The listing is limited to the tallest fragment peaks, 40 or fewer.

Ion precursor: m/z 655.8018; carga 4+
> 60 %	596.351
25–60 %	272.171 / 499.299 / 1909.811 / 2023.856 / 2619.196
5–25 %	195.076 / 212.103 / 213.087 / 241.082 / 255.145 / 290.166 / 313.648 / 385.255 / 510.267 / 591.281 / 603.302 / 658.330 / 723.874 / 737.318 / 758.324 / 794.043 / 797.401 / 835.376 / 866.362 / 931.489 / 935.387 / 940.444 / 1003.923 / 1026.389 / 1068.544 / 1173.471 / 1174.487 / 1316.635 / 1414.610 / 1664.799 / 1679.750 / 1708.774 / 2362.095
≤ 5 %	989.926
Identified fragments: no assignments
Candidate peptides: not identified
Measured neutral mass: 2619.178 Da

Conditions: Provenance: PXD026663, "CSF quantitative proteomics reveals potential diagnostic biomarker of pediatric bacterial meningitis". Sample origin: Homo sapiens. Proteins were cut into peptides with trypsin. Acquisition instrument: Q Exactive. Fragment peaks have been charge-reduced to 1+ wherever their charge could be determined.